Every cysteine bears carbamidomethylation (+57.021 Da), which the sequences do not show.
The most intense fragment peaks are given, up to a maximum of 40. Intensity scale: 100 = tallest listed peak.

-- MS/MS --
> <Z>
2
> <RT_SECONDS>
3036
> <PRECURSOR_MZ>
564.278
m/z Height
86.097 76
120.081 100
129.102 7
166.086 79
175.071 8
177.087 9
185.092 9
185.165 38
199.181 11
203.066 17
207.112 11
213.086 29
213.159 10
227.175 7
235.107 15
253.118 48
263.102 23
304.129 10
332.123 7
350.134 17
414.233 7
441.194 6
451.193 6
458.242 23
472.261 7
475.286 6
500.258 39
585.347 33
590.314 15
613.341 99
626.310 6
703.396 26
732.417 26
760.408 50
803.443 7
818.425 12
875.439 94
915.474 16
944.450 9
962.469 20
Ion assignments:
| m/z | ion |
|---|---|
| 166.086 | y1 |
| 253.118 | y2 |
| 500.258 | b5 |
| 613.341 | b6 |
| 760.408 | b7 |
| 875.439 | b8 |
| 962.469 | b9 |
| 235.107 | y2-18 |
| 350.134 | y3-18 |
| 944.450 | b9-18 |
| 472.261 | a5 |
| 585.347 | a6 |
| 732.417 | a7 |
| 175.071 | internal DS-28 |
| 203.066 | internal DS |
| 263.102 | internal FD |
| 86.097 | immonium L/I |
| 120.081 | immonium F |
Call: RGQSALFDSF
P(correct): 99%
Elemental formula: C50H74N14O16 | Calculated monoisotopic mass: 1126.5407 Da | Explained intensity: 73% | Cleavages seen: 5 of 9 | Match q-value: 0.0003 | Organism: Sordaria macrospora | Measured neutral mass: 1126.541 Da | Cleavage: one end was not made by the enzyme

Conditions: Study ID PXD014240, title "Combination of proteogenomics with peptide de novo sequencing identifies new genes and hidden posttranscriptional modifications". Origin (species): Sordaria macrospora. Experimental condition: strain: R19027 (wild type); genotype: wild type; genome: PRJNA391581; material: mycelium; time: 7 days; medium: BMM liquid medium; method: trypsin digestion, pH 8. The proteins had been digested by trypsin.